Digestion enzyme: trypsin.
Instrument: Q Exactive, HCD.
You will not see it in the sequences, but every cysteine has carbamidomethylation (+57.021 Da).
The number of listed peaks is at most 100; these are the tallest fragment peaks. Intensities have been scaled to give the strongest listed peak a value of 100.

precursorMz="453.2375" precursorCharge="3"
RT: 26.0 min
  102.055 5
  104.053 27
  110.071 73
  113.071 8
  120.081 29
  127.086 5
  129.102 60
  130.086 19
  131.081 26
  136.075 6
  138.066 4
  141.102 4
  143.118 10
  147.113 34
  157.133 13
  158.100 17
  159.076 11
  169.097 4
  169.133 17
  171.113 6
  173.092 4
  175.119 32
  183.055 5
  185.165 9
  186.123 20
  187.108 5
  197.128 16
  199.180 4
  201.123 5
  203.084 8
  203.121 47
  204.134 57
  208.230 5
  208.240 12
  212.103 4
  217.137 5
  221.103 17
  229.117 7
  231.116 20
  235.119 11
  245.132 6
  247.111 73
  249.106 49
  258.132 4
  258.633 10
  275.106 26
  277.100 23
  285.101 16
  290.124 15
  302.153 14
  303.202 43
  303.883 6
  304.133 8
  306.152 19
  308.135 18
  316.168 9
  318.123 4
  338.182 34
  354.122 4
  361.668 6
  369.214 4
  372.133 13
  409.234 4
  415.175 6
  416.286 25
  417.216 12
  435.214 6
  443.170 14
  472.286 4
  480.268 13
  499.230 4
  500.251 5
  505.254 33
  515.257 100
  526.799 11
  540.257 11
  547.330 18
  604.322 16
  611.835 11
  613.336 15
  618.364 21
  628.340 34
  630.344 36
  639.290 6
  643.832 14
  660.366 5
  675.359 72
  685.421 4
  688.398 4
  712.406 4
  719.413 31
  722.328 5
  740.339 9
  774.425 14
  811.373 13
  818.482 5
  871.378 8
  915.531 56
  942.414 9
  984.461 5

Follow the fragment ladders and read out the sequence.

The precursor m/z of 453.2375 at charge 3+ translates to a neutral mass of 1356.691 Da.

The y-ion series, read from the C-terminus, with a start of 19.018 (water plus a proton):
y1 147.113: +128.095 = K
y2 204.134: +57.021 = G
y3 303.202: +99.068 = V
y4 416.286: +113.084 = L/I
y5 547.330: +131.044 = M
y6 618.364: +71.034 = A
y7 719.413: +101.049 = T
y8 818.482: +99.069 = V
y9 915.531: +97.049 = P
The gap from the last y ion to the whole peptide (MH+) is 442.17, which corresponds to a gap, not read here

Start at 1.007 (a proton) and follow the b series from the N-terminus:
b2 159.076: +158.069 = a mass that would fit A + S, or G + T
b4 443.170: +284.094 = a mass that would fit H + M(+15.99)
b6 639.290: +196.120 = a mass that would fit P + V
b7 740.339: +101.049 = T
b8 811.373: +71.034 = A
b9 942.414: +131.041 = M

Partial sequence: (158.069 Da)(284.094 Da)PVTAMLVGK. L = Leu or Ile.

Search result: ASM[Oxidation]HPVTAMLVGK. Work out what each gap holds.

AS weighs 158.069, for the gap of 158.069.
M[Oxidation]H weighs 284.094, for the gap of 284.094.
Peptide mass: 1356.689 Da (calculated).

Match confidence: confident
Peaks accounted for:
* 147.113 = y(1)
* 204.134 = y(2)
* 303.202 = y(3)
* 416.286 = y(4)
* 547.330 = y(5)
* 618.364 = y(6)
* 719.413 = y(7)
* 818.482 = y(8)
* 915.531 = y(9)
* 526.799 = y(10) 2+
* 643.832 = y(12) 2+
* 159.076 = b(2)
* 443.170 = b(4)
* 639.290 = b(6)
* 740.339 = b(7)
* 811.373 = b(8)
* 942.414 = b(9)
* 129.102 = y(1)-H2O
* 130.086 = y(1)-NH3
* 186.123 = y(2)-H2O
* 187.108 = y(2)-NH3
* 611.835 = y(12)-CH4SO 2+
* 722.328 = b(7)-H2O
* 361.668 = b(7)-H2O 2+
* 131.081 = a(2)
* 415.175 = a(4)
* 304.133 = TAM internal
* 316.168 = AML internal
* 354.122 = SM[Oxidation]H-H2O internal
* 369.214 = PVTA internal
* 372.133 = SM[Oxidation]H internal
* 417.216 = TAML internal
* 500.251 = PVTAM internal
* 613.336 = PVTAML internal
* 104.053 = imm M
* 110.071 = imm H